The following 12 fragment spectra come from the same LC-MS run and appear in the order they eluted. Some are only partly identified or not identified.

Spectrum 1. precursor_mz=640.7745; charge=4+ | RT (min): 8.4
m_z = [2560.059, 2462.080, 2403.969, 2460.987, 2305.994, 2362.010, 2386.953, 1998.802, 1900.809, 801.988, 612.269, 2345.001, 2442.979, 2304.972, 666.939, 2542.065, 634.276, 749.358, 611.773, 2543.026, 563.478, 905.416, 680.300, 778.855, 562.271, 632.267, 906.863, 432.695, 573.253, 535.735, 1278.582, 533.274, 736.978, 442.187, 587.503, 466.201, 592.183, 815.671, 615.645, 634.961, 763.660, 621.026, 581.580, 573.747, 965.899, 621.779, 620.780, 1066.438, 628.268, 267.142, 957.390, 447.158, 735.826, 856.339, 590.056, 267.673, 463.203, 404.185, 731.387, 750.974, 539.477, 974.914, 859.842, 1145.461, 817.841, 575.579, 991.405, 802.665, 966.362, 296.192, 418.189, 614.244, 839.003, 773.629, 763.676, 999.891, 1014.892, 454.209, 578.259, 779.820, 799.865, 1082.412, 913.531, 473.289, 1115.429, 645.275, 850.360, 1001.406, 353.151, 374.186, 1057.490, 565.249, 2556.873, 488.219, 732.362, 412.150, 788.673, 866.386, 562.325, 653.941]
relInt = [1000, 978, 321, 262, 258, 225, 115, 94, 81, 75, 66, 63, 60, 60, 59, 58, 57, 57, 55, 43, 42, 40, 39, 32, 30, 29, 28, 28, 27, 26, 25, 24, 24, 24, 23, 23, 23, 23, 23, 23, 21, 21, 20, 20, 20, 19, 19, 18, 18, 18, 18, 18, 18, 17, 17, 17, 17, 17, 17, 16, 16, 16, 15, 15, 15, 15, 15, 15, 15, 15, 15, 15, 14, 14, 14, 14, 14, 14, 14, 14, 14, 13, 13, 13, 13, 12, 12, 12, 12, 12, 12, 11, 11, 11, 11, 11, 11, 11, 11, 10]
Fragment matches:
533.27: y4
267.14: y4++
749.36: y6 +TD
432.70: y7++ +D
442.19: y10+++ +RHS(+79.97)
856.34: y15++
614.24: y16+++ +E
1998.80: y18 +GT
999.89: y18++
666.94: y18+++
2403.97: y22
801.99: y22+++
2460.99: y23 +G
562.27: b6
1115.43: b22++
535.74: y9-H3PO4++
778.86: y14-H3PO4++
1900.81: y18-H3PO4
991.41: y18-NH3++
1145.46: y21-NH3++
2305.99: y22-H3PO4
2386.95: y22-NH3
2442.98: y23-H2O
488.22: b11-H2O++
799.87: b17-H3PO4++
1066.44: b22-H3PO4++
2560.06: p
463.20: PGNHG internal
Sequence: VGPGNHGTEGSGGERHS(+79.97)DTDSDRR
Conf.: 65%
Not ruled out: VGPGNHGTEGS(+79.97)GGERHSDTDSDRR (30%)
The fragments leave the site open.

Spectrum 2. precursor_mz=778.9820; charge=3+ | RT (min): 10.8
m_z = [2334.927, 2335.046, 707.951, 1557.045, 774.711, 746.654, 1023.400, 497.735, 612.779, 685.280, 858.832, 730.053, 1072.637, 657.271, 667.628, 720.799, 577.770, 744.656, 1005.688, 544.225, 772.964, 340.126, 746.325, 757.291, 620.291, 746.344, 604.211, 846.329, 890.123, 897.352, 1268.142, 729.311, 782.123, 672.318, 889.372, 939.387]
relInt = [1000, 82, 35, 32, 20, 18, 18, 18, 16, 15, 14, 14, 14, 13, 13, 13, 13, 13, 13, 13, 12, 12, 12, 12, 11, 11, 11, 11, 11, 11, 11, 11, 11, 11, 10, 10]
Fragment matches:
620.29: y6
1023.40: y10
544.23: b5
685.28: b12++
720.80: b13++ +A
746.33: p-H3PO4+++
2334.93: p
746.65: p-H3PO4+++ isotope
Sequence: VDEEATEKKS(+79.97)DGAC(+57.02)DSPSSDK
Conf.: 75%
Not ruled out: VDEEAT(+79.97)EKKSDGAC(+57.02)DSPSSDK (15%)
The fragments leave the site open.

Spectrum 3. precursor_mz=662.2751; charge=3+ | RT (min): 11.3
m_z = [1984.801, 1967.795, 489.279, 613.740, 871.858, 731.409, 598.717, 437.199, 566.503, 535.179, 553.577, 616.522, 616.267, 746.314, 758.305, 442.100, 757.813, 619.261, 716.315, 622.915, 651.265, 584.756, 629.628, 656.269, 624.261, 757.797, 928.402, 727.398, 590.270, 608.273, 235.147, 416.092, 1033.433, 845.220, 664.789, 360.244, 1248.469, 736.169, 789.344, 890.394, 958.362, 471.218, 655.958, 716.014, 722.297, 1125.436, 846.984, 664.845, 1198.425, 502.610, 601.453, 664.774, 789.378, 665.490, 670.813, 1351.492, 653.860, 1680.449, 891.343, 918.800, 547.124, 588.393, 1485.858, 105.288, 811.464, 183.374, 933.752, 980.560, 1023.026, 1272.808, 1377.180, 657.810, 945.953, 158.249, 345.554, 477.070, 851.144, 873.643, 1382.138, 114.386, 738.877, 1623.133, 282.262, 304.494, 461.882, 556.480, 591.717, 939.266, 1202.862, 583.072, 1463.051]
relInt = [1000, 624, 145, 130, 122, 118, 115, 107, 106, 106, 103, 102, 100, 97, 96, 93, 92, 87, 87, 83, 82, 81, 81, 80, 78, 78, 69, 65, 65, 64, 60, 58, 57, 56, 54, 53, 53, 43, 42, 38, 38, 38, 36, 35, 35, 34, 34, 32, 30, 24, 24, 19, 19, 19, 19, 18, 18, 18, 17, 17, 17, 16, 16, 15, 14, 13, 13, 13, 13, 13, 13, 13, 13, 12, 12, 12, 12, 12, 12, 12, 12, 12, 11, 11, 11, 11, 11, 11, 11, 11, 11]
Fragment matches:
489.28: y4
789.38: y7 +GDQ
1248.47: y10 +SEY(+79.97)
757.80: y12++ +HE
928.40: y15++ +NNL
619.26: y15+++
471.22: b4
608.27: b5 +H
598.72: b9++
590.27: b5-H2O
656.27: p-H2O+++
1984.80: p
758.31: y12++ isotope
Sequence: ENNLHESEY(+79.97)GDQEGKR
Conf.: 90%
Mass error: +3.8 ppm; Intensity explained: 34%

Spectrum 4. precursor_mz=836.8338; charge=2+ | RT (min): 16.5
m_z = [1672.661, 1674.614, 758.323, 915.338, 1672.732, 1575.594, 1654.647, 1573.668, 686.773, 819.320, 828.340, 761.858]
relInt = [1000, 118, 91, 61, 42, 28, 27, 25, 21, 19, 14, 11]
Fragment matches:
758.32: y6
686.77: y12++
915.34: b8
1672.66: p
Sequence: YHGHSMSDPGVSY(+79.97)R
Conf.: 35%
Not ruled out: YHGHSMSDPGVS(+79.97)YR (20%); something unlisted (45%)
The fragments leave the site open.

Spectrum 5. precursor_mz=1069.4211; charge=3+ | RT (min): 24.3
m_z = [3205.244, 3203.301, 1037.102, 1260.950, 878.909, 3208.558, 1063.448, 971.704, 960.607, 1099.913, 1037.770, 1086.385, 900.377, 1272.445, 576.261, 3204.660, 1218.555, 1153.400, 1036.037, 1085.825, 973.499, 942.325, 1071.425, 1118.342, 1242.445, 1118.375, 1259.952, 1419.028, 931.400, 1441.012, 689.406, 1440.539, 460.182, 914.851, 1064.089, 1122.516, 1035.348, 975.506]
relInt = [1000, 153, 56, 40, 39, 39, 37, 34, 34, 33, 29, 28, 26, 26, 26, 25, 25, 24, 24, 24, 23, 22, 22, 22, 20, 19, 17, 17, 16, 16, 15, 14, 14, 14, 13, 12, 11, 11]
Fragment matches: none
Sequence: unknown

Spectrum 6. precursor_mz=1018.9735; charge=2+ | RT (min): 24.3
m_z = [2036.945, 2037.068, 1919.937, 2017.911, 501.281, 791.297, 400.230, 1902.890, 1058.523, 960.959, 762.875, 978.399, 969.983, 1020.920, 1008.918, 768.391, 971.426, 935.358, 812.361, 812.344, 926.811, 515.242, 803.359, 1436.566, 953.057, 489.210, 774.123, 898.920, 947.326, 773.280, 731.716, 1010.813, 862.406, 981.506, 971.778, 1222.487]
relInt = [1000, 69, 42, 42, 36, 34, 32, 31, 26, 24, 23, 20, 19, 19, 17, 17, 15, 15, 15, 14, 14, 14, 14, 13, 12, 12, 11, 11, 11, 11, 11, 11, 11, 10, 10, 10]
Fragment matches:
768.39: y7
981.51: y10 +AAA
762.88: y15++
791.30: b8
773.28: b8-H2O
969.98: p-H3PO4++
2036.95: p
Sequence: GPSPSSPT(+79.97)PPAAAAPAEQAPR
Conf.: 35%
Not ruled out: GPSPSS(+79.97)PTPPAAAAPAEQAPR (10%); GPS(+79.97)PSSPTPPAAAAPAEQAPR (5%); something unlisted (50%)
The fragments leave the site open.

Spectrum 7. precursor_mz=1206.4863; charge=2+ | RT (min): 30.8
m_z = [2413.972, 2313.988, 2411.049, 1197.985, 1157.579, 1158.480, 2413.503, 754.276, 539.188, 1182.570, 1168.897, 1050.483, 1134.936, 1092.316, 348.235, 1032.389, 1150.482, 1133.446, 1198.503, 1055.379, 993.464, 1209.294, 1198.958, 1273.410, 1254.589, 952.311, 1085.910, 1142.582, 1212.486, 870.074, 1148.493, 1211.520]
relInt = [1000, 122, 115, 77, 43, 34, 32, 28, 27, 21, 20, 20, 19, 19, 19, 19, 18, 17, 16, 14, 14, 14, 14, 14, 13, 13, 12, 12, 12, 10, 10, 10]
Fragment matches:
1254.59: y12
539.19: b4
754.28: b6 +SQ
1273.41: b10
1133.45: b20++
1197.99: p-NH3++
Sequence: NKS(+79.97)ESQC(+57.02)DEDGMTSSLSESLK
Conf.: 85%
Not ruled out: NKSES(+79.97)QC(+57.02)DEDGMTSSLSESLK (5%)
The fragments leave the site open.
Mass error: +3.1 ppm; Intensity explained: 10%

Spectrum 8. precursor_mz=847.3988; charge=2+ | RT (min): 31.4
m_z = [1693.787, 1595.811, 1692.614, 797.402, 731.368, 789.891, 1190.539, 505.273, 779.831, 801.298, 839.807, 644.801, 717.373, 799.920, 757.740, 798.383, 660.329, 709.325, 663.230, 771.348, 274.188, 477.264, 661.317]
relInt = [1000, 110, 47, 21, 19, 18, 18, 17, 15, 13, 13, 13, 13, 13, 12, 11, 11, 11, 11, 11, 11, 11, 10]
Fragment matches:
274.19: y2 +VR
660.33: y5 +QEE
644.80: y10++
709.33: y11++ +E
505.27: b4
1693.79: p
Sequence: YIEVFKS(+79.97)SQEEVR
Conf.: 50%
Not ruled out: YIEVFKSS(+79.97)QEEVR (40%)
The fragments leave the site open.

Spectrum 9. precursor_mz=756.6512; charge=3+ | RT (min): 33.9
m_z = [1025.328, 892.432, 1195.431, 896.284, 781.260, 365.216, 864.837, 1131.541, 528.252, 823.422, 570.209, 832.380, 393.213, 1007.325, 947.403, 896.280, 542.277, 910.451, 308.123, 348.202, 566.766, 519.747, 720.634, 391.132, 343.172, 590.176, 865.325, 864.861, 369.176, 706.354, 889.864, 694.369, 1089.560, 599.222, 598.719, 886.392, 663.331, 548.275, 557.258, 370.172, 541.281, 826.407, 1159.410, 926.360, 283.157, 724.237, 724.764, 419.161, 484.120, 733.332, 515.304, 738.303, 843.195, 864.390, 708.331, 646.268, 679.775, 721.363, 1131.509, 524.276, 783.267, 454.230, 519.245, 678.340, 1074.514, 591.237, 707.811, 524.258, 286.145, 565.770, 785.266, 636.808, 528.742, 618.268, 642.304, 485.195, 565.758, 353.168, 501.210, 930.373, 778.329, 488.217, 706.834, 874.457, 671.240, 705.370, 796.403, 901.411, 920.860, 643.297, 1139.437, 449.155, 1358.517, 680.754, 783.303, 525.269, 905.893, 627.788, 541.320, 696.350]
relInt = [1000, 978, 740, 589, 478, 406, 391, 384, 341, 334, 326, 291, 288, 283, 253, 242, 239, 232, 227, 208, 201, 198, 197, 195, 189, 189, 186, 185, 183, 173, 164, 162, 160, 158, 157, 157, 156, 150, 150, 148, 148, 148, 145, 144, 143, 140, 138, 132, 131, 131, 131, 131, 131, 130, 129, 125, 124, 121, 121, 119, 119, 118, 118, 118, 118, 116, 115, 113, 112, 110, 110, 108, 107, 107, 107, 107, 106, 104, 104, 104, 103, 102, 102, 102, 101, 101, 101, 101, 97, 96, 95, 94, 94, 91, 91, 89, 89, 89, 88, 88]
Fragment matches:
724.24: y5
781.26: y6 +G
391.13: y6++
896.28: y7 +D
1025.33: y8 +E
1195.43: y10 +GL
1358.52: y11 +Y
541.28: b5
823.42: b8 +PGQ
910.45: b9 +S
1007.33: y8-H2O
671.24: y11-NH3++
920.86: y16-H2O++
393.21: b4-NH3
524.26: b5-NH3
892.43: b9-H2O
308.12: SYG internal
370.17: PGQS internal
Sequence: QPAIMPGQSYGLEDGSC(+57.02)SY(+79.97)K
Conf.: 90%
Mass error: +1.8 ppm; Intensity explained: 33%

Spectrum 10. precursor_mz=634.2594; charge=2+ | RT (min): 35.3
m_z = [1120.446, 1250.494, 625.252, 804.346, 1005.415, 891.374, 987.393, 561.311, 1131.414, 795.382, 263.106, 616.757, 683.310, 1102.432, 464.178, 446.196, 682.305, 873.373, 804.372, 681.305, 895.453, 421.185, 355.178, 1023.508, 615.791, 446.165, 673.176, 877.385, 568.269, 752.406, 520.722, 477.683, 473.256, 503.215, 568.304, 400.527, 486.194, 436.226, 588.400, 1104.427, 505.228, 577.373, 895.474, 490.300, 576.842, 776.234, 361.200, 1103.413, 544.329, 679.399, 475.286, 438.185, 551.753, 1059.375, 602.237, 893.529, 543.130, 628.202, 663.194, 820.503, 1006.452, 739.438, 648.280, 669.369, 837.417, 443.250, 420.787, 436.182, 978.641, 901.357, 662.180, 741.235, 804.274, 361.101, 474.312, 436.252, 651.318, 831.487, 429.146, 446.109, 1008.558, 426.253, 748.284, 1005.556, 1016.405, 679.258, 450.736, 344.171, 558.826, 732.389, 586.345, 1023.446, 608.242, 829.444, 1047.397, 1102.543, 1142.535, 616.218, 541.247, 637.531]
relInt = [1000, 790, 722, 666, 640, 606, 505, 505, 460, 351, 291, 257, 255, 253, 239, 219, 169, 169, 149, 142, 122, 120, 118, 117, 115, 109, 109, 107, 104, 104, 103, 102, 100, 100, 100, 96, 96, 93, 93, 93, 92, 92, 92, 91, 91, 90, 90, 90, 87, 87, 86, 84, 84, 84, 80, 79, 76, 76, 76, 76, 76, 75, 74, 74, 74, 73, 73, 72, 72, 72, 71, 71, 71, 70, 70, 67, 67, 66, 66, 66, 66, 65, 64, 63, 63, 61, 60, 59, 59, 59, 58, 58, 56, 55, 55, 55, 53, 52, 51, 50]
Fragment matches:
361.20: y2 +WR
561.31: y4 +SL
804.35: y5 +Y(+79.97)
891.37: y6 +S
446.20: y6++
1005.42: y7 +N
503.22: y7++
1120.45: y8 +D
263.11: b2 +FD
464.18: b4 +NS
344.17: y2-NH3
873.37: y6-H2O
987.39: y7-H2O
1102.43: y8-H2O
1103.41: y8-NH3
446.17: b4-H2O
776.23: b6-H2O
436.18: a4
625.25: p-H2O++
Sequence: FDNSY(+79.97)SLWR
Conf.: 99%
Mass error: -2.2 ppm; Intensity explained: 43%

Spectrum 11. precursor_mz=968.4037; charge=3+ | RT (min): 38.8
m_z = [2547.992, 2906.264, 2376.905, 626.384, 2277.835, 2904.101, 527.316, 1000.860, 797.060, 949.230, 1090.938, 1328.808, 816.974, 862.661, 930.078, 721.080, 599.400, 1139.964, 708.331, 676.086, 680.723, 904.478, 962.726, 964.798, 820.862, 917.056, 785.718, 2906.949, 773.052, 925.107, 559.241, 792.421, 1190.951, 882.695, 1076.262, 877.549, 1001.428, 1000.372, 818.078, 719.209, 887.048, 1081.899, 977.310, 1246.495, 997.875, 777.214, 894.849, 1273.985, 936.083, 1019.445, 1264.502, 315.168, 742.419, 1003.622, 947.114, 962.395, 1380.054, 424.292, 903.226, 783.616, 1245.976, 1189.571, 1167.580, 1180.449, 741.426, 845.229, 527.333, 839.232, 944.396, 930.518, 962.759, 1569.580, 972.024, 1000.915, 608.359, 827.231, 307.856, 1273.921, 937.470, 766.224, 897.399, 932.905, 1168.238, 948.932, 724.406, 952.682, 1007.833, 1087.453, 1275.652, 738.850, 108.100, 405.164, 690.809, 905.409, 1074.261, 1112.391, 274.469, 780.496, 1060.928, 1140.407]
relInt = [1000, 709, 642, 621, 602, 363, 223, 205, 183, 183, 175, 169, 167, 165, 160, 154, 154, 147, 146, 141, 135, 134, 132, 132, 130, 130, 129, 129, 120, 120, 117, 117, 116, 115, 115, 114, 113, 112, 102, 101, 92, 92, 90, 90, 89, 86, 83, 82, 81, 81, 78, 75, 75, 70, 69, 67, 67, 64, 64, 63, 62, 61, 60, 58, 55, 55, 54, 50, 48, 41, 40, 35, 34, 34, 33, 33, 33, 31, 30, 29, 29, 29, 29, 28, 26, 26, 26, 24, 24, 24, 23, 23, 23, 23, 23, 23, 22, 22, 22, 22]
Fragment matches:
1000.37: y16++
1081.90: y17++ +Y
2277.84: y18 +D
2376.91: y19 +V
1273.99: y21++ +GL
882.70: y22+++ +V
1380.05: y23++ +L
527.32: b6
626.38: b7 +V
741.43: b8 +D
904.48: b9 +Y
1139.96: y19-H3PO4++
1180.45: y19-NH3++
962.40: p-H2O+++
962.73: p-NH3+++
Sequence: GSLVGLVDYPDDEEEDEEEESS(+79.97)PRK
Conf.: 65%
Not ruled out: GSLVGLVDYPDDEEEDEEEES(+79.97)SPRK (25%)
The fragments leave the site open.

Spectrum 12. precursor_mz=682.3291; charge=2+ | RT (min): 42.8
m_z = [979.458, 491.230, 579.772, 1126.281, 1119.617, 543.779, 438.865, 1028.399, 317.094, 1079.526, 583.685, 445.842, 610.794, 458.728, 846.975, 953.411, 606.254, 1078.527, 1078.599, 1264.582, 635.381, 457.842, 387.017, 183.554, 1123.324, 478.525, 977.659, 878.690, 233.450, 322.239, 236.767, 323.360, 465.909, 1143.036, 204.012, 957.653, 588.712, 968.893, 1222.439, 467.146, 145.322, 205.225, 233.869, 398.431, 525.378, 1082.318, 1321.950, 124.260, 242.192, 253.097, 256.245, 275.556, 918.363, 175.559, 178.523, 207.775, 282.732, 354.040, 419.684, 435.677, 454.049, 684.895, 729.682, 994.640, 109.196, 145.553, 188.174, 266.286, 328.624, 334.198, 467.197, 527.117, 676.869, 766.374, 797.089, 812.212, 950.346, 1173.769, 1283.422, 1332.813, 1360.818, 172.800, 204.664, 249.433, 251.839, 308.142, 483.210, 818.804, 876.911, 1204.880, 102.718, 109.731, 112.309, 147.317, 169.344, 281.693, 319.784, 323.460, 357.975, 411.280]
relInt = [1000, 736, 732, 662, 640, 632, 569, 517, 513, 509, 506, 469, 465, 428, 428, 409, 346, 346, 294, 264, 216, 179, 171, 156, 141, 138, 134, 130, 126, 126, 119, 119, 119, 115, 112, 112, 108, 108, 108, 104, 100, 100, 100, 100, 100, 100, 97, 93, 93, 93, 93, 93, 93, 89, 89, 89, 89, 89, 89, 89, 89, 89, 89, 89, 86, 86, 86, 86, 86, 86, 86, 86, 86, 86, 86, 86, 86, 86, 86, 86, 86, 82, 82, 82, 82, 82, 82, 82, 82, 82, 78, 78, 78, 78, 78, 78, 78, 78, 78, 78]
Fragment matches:
635.38: y5
979.46: y7 +TY(+79.97)
1078.53: y8 +V
1264.58: y10 +GE
Sequence: VGEVTY(+79.97)VELFK
Conf.: 90%
Mass error: -2.6 ppm; Intensity explained: 10%

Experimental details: Sample from Homo sapiens. Recorded for this sample: strain: HEK293T; material: cell lysate; extract: TiO2 phosphopeptide enrichment. The sample was digested using trypsin.